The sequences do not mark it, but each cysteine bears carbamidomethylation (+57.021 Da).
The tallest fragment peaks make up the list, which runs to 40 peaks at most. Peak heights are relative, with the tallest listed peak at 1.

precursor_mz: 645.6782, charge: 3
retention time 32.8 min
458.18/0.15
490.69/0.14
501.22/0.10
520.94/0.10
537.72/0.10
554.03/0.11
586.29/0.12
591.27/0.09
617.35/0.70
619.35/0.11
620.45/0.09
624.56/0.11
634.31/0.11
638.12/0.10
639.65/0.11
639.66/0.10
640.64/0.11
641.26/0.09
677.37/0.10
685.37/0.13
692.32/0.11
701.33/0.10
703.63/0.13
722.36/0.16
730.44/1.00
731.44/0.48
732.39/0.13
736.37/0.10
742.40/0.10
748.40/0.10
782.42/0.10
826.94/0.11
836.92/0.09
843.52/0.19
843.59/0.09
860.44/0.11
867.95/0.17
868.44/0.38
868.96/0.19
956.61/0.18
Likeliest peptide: SLGGGTGSGM(ox)GTLLISK(gg)IR, 0.90
PTMs: oxidation on M10 and a diglycine remnant of ubiquitin on K17
Molecular formula: C80H143N25O28S
Share of listed intensity explained: 48%
Cleavages seen: 6 of 18
Termini: one end was not made by the enzyme
Order taken from the database: S1-L2, T6-T12, S16-R19
Explained peaks: y(4) 617.35, y(5) 730.44, y(6) 843.52, y(7) 956.61, y(14) 2+ 782.42, y(17) 2+ 868.44, y(12) 2+ or b(16) 2+ 703.63, p-H2O 3+ 639.66, y(5) 13C 731.44

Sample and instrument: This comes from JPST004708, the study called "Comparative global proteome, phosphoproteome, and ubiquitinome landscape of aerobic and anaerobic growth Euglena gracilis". The sample comes from Euglena gracilis. Recorded for this sample: strain: NIES-48; material: cells; treatment: aerobic; medium: nitrogen-free modified Cramer-Myers medium pH 3.5; extract: K-epsilon-GG ubiquitin remnant peptide enrichment; method: timsTOF HT, 60 min gradient, DDA. The protein sample was treated with trypsin for digestion. MS2 resolution: low (0.5 m/z tolerance).